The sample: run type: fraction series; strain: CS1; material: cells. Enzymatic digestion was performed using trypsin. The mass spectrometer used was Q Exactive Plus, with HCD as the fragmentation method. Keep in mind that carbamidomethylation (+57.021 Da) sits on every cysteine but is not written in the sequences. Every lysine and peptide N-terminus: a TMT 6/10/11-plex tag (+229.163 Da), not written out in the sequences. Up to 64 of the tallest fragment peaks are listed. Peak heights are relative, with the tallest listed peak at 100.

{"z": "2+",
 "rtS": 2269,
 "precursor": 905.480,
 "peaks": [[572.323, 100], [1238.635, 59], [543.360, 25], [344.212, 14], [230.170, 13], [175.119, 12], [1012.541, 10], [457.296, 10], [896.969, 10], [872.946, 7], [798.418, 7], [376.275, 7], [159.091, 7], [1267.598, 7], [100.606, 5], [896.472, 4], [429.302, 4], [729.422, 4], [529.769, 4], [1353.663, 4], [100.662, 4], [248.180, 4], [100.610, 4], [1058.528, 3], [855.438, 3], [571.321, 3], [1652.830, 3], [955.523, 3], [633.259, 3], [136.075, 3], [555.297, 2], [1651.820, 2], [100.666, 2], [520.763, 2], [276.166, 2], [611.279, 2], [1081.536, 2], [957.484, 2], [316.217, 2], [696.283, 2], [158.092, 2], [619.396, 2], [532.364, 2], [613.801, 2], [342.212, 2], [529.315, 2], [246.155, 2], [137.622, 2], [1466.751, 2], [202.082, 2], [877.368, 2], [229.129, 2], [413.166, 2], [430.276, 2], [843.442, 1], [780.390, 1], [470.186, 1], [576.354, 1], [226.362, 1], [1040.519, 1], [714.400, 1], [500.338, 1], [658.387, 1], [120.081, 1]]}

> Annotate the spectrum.
y1 +R (175.12), y2 +A (246.16), y4 +AL (430.28), y5 +L (543.36), y6 +D (658.39), y7 +A (729.42), y9 +PE (955.52), y10 +G (1012.54), y12 +PE (1238.64), y13 +D (1353.66), y14 +L (1466.75), b1 +N (344.21), b2 +L (457.30), b3 +D (572.32), b5 +PE (798.42), b6 +G (855.44), b8 +PE (1081.54), b10 +AD (1267.60), y1-NH3 (158.09), y2-NH3 (229.13), y3-NH3 (342.21), b3-NH3 (555.30), a1 (316.22), a2 (429.30), p-H2O 2+ (896.47), p-NH3 2+ (896.97), int. EGPE (413.17), cleaved tag (230.17)

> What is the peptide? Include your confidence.
NLDPEGPEADLALAR
Confidence: near certain
Competing matches: none

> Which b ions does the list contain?
b1, b2, b3, b5, b6, b8 and b10.

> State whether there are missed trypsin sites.
Missed sites: 0.

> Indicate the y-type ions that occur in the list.
y1, y2, y4, y5, y6, y7, y9, y10, y12, y13 and y14.